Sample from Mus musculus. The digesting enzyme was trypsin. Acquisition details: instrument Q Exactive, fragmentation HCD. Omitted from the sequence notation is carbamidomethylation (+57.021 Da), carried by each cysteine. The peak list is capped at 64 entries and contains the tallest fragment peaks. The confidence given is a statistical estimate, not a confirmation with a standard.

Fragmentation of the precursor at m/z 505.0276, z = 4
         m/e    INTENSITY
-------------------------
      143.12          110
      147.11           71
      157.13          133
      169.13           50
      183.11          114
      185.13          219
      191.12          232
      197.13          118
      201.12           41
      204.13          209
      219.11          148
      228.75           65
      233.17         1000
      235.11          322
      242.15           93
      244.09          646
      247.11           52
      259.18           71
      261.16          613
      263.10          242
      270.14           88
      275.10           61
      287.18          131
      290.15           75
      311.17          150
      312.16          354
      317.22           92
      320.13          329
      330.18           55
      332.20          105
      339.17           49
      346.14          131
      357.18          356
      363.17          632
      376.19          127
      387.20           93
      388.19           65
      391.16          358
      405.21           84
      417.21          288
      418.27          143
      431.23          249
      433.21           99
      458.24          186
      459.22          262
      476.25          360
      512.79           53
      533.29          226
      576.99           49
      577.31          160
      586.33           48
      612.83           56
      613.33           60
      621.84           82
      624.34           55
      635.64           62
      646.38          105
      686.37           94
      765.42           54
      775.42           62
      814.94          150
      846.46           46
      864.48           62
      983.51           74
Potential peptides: {"FAAVGFHRALTAELDTLGK": 0.99}
Mods: none | Molecular formula: C92H145N25O26 | Mass error: +1.0 ppm | Cleavages seen: 11 of 18 | Observed mass: 2016.081 Da
Assigned peaks: y1 +K (147.11), y2 +G (204.13), y3 +L (317.22), y4 +T (418.27), y5 +D (533.29), y6 +L (646.38), y7 +E (775.42), y8 +A (846.46), y15^2 (814.94), y16^2 +V (864.48), b2 +FA (219.11), b3 +A (290.15), b11^2 (586.33), b12^2 +A (621.84), b13^2 +E (686.37), y4-NH3^2 (201.12), b11-H2O^2 (577.31), b12-H2O^2 (612.83), b12-NH3^2 (613.33), a2 (191.12), AAV internal (242.15)